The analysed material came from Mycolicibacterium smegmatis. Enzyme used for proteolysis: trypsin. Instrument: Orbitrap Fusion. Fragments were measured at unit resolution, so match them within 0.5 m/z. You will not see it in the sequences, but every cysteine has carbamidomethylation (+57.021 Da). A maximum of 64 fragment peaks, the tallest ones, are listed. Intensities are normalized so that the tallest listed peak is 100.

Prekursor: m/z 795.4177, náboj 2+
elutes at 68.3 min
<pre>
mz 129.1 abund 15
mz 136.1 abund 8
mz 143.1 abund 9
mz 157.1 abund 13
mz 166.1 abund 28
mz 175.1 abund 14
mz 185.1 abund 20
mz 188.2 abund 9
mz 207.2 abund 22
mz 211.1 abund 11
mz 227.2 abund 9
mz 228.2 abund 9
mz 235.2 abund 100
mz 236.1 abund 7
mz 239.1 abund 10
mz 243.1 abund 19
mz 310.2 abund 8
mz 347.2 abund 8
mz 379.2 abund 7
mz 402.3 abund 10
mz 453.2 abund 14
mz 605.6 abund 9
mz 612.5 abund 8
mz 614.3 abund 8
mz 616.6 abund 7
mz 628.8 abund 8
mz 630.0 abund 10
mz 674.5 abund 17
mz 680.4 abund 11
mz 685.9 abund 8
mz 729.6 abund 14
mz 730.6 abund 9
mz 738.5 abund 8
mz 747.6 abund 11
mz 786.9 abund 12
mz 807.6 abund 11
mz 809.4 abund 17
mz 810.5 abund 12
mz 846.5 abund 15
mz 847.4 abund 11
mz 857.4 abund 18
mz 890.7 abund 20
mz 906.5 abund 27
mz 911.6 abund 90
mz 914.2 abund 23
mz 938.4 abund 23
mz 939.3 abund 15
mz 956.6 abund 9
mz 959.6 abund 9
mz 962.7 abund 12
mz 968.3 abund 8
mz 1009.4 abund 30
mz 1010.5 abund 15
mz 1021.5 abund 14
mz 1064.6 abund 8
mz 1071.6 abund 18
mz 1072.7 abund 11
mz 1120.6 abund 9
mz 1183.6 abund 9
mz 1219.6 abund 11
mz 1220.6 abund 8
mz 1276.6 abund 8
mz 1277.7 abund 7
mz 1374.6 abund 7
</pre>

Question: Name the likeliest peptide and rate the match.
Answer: GGQFEDVKDLVAGVR (0.99)

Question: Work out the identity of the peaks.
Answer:
y(1)-H2O: 157.1
y(1): 175.1
b(3): 243.1
y(4): 402.3
y(6): 614.3
y(12)(2+): 674.5
y(7) or y(13)-H2O(2+): 729.6
y(13)(2+): 738.5
y(8): 857.4
y(9): 956.6
y(10): 1071.6
y(10) isotope: 1072.7

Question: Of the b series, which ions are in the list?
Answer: b3.

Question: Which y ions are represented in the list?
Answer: y1, y4, y6, y8, y9, y10, y12 and y13.

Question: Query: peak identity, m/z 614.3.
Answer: The ion observed at m/z 614.3 is y(6). It represents the last 6 residues (LVAGVR), charge 1+.